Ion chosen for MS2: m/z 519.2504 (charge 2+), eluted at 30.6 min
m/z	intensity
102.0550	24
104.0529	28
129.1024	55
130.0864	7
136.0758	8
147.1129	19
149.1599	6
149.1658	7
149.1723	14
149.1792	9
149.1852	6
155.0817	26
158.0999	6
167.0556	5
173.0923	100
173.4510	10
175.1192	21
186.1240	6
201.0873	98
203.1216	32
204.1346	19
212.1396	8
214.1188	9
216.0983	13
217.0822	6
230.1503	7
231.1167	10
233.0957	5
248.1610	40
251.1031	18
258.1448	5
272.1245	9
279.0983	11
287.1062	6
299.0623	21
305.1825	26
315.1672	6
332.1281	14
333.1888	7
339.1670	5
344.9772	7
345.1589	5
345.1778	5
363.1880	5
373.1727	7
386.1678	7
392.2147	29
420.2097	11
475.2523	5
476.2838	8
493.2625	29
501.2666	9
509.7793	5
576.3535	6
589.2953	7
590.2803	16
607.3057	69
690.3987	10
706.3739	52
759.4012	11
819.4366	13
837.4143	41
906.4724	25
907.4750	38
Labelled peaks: 147.11 -> y(1), 204.13 -> y(2), 305.18 -> y(3), 392.21 -> y(4), 493.26 -> y(5), 607.31 -> y(6), 706.37 -> y(7), 837.41 -> y(8), 201.09 -> b(2), 332.13 -> b(3), 129.10 -> y(1)-H2O, 130.09 -> y(1)-NH3, 186.12 -> y(2)-H2O, 475.25 -> y(5)-H2O, 589.30 -> y(6)-H2O, 590.28 -> y(6)-NH3, 345.18 -> y(7)-NH3++, 173.09 -> a(2), 203.12 -> internal MV-CO, 214.12 -> internal VN, 216.10 -> internal NT, 231.12 -> internal MV, 315.17 -> internal VNT, 345.16 -> internal MVN, 102.06 -> immonium E, 104.05 -> immonium M
Call: AEMVNTSTGK
Confidence: 99%
PTMs: none
Elemental formula: C41H72N12O17S
Precursor mass error: +0.3 ppm
Share of listed intensity explained: 63%
Bonds covered: 8 of 9
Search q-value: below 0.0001
Source protein: Fusobacterium outer membrane protein family (HMPREF0397_1154, D5RD69)
Position in protein: 385-394
Protein's organism: Fusobacterium nucleatum
Stretches of unproven order: A1-E2

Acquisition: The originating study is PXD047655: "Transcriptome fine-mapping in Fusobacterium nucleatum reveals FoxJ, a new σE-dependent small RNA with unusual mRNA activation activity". Origin (species): Fusobacterium nucleatum subsp. nucleatum ATCC 23726. Sample details: strain: ATCC 23726; material: cells; genome: NZ_CP028109.1. Digestion of the proteins employed trypsin. Instrument = Orbitrap Fusion; fragmentation = HCD.